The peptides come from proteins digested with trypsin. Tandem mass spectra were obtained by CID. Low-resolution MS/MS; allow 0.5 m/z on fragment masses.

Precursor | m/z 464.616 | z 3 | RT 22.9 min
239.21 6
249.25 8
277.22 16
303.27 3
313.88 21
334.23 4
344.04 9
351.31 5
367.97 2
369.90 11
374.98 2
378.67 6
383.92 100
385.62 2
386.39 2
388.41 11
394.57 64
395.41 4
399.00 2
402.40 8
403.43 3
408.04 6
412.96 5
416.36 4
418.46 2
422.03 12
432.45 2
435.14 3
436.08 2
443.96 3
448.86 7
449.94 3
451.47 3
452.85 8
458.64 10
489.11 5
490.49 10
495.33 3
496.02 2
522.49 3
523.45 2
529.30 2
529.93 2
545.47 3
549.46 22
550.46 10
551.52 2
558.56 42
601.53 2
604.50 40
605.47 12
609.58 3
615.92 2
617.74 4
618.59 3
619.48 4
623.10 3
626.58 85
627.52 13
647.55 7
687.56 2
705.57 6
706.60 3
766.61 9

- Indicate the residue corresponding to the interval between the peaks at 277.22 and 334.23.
  The gap comes to 57.01. The residue that fits is glycine (G), residue mass 57.02.

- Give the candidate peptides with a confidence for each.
  1. FEGK(tmtpro)PLLQR (almost certain, 99%)

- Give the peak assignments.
  249.25	a2
277.22	b2
303.27	y2
313.88	y5^2+
334.23	b3
383.92	b4^2+
416.36	y3
558.56	y7^2+
623.10	y8^2+
626.58	y5
627.52	y5 isotope
766.61	b4

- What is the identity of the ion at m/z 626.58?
  The peak at m/z 626.58 is the ion y5, which here means the last 5 residues (PLLQR), charge 1+.

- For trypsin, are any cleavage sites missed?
  No missed sites.

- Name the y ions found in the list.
  y2, y3, y5, y7 and y8.

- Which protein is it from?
  BolA-like protein 2 (BOLA2, Q9H3K6), residues 44 to 52.